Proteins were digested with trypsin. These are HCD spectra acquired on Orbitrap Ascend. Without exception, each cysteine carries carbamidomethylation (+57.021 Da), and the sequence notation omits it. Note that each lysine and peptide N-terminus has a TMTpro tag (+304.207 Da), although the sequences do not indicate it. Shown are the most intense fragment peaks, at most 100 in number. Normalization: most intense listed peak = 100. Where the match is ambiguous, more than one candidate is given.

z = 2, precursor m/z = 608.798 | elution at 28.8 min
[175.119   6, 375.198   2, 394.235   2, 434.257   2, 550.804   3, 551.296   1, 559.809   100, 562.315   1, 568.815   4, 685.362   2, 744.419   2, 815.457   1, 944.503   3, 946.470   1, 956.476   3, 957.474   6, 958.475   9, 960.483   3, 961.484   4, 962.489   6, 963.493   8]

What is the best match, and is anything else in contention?
EQLS(ph)AER
Confidence in the match: 0.99

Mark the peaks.
  559.809 parent-H3PO4++
  175.119 y1
  944.503 b6-H3PO4
  434.257 b1
  685.362 y6-H3PO4
  375.198 y3
  744.419 b4-H3PO4
  562.315 b2
  815.457 b5-H3PO4

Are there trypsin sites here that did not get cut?
There are none.